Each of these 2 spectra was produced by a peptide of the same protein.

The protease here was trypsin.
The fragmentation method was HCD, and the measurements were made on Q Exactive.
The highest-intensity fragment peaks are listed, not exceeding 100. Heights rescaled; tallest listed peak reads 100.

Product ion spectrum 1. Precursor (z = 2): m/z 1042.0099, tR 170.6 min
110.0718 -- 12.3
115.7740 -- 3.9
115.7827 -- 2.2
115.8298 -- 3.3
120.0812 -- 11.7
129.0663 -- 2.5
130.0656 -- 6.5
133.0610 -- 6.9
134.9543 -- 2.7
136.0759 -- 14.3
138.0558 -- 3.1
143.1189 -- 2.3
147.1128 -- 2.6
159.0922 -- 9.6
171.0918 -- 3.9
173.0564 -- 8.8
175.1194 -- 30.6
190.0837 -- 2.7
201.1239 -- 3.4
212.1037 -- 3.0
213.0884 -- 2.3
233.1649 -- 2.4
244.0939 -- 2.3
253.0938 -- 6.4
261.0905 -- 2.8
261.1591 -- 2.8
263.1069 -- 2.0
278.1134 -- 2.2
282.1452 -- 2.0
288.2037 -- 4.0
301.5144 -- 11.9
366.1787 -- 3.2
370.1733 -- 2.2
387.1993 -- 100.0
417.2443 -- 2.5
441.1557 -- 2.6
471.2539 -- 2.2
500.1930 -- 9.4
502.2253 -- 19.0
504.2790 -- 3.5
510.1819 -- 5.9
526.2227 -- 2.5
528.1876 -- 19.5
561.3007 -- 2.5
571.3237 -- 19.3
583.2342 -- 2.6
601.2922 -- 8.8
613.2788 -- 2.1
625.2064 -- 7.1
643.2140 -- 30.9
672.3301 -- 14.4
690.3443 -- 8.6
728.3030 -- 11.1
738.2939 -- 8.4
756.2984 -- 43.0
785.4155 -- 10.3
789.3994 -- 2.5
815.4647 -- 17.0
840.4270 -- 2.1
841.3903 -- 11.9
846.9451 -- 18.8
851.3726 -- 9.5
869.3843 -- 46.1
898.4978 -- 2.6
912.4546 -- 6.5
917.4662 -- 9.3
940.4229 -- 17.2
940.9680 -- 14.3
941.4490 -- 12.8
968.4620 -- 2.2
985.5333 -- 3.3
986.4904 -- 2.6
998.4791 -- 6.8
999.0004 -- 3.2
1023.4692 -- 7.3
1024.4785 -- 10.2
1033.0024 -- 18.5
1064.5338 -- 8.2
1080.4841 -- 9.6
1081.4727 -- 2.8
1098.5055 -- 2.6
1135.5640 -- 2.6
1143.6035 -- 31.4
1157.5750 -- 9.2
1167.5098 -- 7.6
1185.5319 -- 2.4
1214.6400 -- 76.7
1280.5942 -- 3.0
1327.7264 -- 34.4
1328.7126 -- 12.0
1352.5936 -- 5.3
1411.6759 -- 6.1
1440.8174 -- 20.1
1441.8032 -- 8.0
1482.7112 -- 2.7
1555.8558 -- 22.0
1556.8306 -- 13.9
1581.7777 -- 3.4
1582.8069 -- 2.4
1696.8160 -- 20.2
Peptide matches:
1. SN[+0.9840]GMHDLIATGSLLAVDPDR | secure
Fragment matches: 175.1194 y1+, 387.1993 y3+, 502.2253 y4+, 601.2922 y5+, 672.3301 y6+, 785.4155 y7+, 898.4978 y8+, 985.5333 y9+, 1143.6035 y11+, 1214.6400 y12+, 1327.7264 y13+, 1440.8174 y14+, 1555.8558 y15+, 846.9451 y16++, 912.4546 y17++, 940.9680 y18++, 998.4791 y19++, 528.1876 b5+, 643.2140 b6+, 756.2984 b7+, 869.3843 b8+, 940.4229 b9+, 1098.5055 b11+, 1185.5319 b12+, 1411.6759 b14+, 1482.7112 b15+, 1581.7777 b16+, 1696.8160 b17+, 370.1733 y3-NH3+, 510.1819 b5-H2O+, 625.2064 b6-H2O+, 738.2939 b7-H2O+, 851.3726 b8-H2O+, 1023.4692 b10-H2O+, 1080.4841 b11-H2O+, 1081.4727 b11-NH3+, 1167.5098 b12-H2O+, 1280.5942 b13-H2O+, 500.1930 a5+, 728.3030 a7+, 841.3903 a8+, 1033.0024 prec-H2O++, 173.0564 int N[+0.9840]G, 201.1239 int SL, 213.0884 int DP, 253.0938 int HD, 366.1787 int HDL, 441.1557 int N[+0.9840]GMH, 110.0718 imm. H

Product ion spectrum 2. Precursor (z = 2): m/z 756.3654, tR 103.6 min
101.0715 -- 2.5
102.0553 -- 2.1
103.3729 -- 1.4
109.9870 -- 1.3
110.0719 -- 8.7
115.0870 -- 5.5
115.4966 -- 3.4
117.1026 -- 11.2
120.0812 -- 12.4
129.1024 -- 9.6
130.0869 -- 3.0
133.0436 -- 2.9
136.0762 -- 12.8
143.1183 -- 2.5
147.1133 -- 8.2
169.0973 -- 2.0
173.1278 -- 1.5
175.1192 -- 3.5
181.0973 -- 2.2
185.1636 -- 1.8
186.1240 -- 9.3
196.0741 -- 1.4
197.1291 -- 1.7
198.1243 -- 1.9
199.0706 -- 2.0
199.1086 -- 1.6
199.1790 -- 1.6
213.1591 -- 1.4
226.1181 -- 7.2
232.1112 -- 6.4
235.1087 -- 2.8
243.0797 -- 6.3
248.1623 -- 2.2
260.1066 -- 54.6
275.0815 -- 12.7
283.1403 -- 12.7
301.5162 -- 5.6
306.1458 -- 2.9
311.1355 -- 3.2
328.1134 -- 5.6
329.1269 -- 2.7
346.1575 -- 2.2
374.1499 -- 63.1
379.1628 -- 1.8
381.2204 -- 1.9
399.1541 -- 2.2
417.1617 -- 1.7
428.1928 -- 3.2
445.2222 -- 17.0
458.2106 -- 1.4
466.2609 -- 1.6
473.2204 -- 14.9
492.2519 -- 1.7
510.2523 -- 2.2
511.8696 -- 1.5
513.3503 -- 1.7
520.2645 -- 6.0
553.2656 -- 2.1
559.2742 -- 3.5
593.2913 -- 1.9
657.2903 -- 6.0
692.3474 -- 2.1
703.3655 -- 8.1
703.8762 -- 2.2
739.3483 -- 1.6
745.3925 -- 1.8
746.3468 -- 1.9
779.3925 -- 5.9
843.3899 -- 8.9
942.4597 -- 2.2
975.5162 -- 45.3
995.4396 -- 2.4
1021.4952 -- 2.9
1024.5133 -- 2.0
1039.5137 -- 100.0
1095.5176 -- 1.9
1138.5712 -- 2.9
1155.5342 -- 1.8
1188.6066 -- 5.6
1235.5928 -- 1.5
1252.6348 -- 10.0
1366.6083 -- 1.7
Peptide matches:
1. VC[+57.0215]NVPVSVM[+15.9949]ESFK | secure
Fragment matches: 147.1133 y1+, 381.2204 y3+, 510.2523 y4+, 657.2903 y5+, 843.3899 y7+, 942.4597 y8+, 1039.5137 y9+, 520.2645 y9++, 1138.5712 y10+, 1252.6348 y11+, 260.1066 b2+, 374.1499 b3+, 473.2204 b4+, 129.1024 y1-H2O+, 130.0869 y1-NH3+, 492.2519 y4-H2O+, 593.2913 y5-CH4SO+, 779.3925 y7-CH4SO+, 975.5162 y9-CH4SO+, 1021.4952 y9-H2O+, 1235.5928 y11-NH3+, 739.3483 b7-NH3+, 232.1112 a2+, 346.1575 a3+, 445.2222 a4+, 197.1291 int VP, 235.1087 int SF, 275.0815 int C[+57.0215]N, 102.0553 imm. E, 120.0812 imm. F, 133.0436 imm. C(cam)

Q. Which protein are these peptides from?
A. Telomerase-binding protein EST1A (SMG6, A0A8V1AM23, Gallus gallus).